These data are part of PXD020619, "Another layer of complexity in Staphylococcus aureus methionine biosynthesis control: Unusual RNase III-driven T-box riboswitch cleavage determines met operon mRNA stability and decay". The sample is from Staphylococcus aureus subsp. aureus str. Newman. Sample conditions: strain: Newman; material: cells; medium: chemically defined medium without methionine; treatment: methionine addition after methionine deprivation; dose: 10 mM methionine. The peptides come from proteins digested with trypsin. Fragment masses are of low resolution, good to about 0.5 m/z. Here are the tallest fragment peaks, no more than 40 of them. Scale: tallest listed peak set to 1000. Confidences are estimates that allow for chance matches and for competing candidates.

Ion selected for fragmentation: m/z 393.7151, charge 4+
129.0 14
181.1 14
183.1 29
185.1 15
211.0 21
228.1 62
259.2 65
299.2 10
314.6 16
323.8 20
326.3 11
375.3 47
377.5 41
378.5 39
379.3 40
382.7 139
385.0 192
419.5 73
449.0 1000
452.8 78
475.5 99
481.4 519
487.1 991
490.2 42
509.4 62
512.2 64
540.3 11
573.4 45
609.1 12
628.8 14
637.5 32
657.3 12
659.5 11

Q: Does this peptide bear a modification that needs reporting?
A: Negative.

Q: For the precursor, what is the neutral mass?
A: 1570.831 Da, from (m/z − 1.00728) × 4.

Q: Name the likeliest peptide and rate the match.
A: {"LNAQKLEEENKQK": "very strong, 99%"}

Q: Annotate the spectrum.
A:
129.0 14 unassigned
181.1 14 unassigned
183.1 29 unassigned
185.1 15 unassigned
211.0 21 b2-NH3
228.1 62 b2
259.2 65 unassigned
299.2 10 unassigned
314.6 16 unassigned
323.8 20 y5++
326.3 11 unassigned
375.3 47 unassigned
377.5 41 unassigned
378.5 39 unassigned
379.3 40 y6-H2O++
382.7 139 y9+++
385.0 192 unassigned
419.5 73 unassigned
449.0 1000 y11+++
452.8 78 y7++
475.5 99 unassigned
481.4 519 unassigned
487.1 991 y12+++
490.2 42 unassigned
509.4 62 y8++
512.2 64 unassigned
540.3 11 unassigned
573.4 45 y9++
609.1 12 unassigned
628.8 14 unassigned
637.5 32 y10++
657.3 12 unassigned
659.5 11 unassigned

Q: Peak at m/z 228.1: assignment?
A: m/z 228.1 is assigned as b2, that is, the first 2 residues (LN), charge 1+.

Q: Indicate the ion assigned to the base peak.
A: m/z: 449.0 | Ion: y11+++ | Description: the last 11 residues (AQKLEEENKQK), charge 3+

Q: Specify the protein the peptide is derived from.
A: ATP synthase subunit b (atpF, A6QIV1), residues 66 to 78.

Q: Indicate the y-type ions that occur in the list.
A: y5, y7, y8, y9, y10, y11 and y12.